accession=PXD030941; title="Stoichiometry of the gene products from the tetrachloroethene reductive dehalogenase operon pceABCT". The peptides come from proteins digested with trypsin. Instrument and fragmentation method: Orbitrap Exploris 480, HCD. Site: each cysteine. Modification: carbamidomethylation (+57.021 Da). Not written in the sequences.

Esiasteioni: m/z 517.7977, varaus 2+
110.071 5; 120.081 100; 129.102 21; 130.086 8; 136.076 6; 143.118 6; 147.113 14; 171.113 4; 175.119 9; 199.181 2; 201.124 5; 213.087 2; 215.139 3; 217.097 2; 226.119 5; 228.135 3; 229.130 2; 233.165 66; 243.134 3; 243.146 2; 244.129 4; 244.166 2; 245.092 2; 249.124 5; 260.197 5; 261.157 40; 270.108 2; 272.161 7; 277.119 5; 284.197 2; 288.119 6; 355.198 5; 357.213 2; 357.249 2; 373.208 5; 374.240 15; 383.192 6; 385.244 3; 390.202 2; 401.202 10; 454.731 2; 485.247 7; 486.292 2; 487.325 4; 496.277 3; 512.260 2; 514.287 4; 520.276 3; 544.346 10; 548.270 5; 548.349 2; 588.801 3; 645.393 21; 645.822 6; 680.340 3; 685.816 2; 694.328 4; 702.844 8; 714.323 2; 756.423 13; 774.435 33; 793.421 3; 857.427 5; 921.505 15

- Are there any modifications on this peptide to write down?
  The answer is no.

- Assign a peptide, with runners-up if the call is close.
  LFETGLINK (99%)

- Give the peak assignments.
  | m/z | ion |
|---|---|
| 120.081 | immonium F |
| 233.165 | a2 |
| 261.157 | b2 |
| 774.435 | b7 |
| 645.393 | y6 |
| 129.102 | y1-H2O |
| 374.240 | y3 |
| 921.505 | y8 |
| 147.113 | y1 |
| 756.423 | b7-H2O |
| 401.202 | int ETGL |
| 544.346 | y5 |
| 130.086 | y1-NH3 |
| 272.161 | int TGL |
| 143.118 | int GL-CO |
| 288.119 | int ETG |
| 548.270 | b5 |
| 277.119 | int FE |
| 249.124 | int FE-CO |
| 244.129 | y2-NH3 |
| 487.325 | y4 |
| 171.113 | int GL |
| 228.135 | int IN |
| 520.276 | a5 |
| 385.244 | int TGLI |
| 357.213 | y3-NH3 |
| 284.197 | int GLI |
| 243.146 | b2-H2O |
| 244.166 | y4 2+ |
| 390.202 | b3 |
| 270.108 | int ETG-H2O |

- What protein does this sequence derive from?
  Large ribosomal subunit protein uL15 (rplO, A0A857DG21), residues 97 to 105.

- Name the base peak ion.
  m/z 120.081 is immonium F: the immonium ion of phenylalanine.

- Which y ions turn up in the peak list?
  y1, y3, y4, y5, y6 and y8.

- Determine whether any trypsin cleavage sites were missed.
  No missed cleavages.